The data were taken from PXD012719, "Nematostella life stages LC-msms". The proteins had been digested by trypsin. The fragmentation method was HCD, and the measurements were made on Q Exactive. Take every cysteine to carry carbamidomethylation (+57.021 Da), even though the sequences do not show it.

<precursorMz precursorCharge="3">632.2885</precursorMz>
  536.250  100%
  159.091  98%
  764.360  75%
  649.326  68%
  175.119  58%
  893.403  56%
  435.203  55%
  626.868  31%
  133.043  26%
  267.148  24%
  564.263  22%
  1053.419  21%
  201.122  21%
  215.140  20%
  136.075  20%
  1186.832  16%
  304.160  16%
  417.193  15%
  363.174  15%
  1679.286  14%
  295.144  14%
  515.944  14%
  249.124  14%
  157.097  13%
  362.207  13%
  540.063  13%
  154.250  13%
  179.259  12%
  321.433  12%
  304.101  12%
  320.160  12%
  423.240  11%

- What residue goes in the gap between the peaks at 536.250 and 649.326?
  A difference of 113.076 is observed; it matches leucine or isoleucine (L/I), residue mass 113.084.

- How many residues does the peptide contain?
  14 residues in total.

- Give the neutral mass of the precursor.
  Take the m/z, subtract 1.00728, multiply what remains by 3, and you get 1893.844 Da.

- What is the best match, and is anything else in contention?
  FFWTFLCEDLTMER, probability 0.99

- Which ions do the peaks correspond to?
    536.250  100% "y_4"
  159.091  98% "immonium W"
  764.360  75% "y_6"
  649.326  68% "y_5"
  175.119  58% "y_1"
  893.403  56% "y_7"
  435.203  55% "y_3"
  626.868  31% "n/a"
  133.043  26% "immonium C(cam)"
  267.148  24% "a_2"
  564.263  22% "b_4-H2O"
  1053.419  21% "y_8"
  201.122  21% "n/a"
  215.140  20% "LT internal"
  136.075  20% "n/a"
  1186.832  16% "n/a"
  304.160  16% "y_2"
  417.193  15% "y_3-H2O"
  363.174  15% "n/a"
  1679.286  14% "n/a"
  295.144  14% "b_2"
  515.944  14% "n/a"
  249.124  14% "TF internal"
  157.097  13% "n/a"
  362.207  13% "TFL internal"
  540.063  13% "n/a"
  154.250  13% "n/a"
  179.259  12% "n/a"
  321.433  12% "n/a"
  304.101  12% "n/a"
  320.160  12% "n/a"
  423.240  11% "n/a"

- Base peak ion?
  m/z 536.250, ion y_4, the last 4 residues (TMER), charge 1+.

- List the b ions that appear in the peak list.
  b2.

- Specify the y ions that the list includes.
  y1, y2, y3, y4, y5, y6, y7 and y8.

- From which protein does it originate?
  Uncharacterized protein (NEMVEDRAFT_v1g243058, A7S5T2), residues 126 to 139.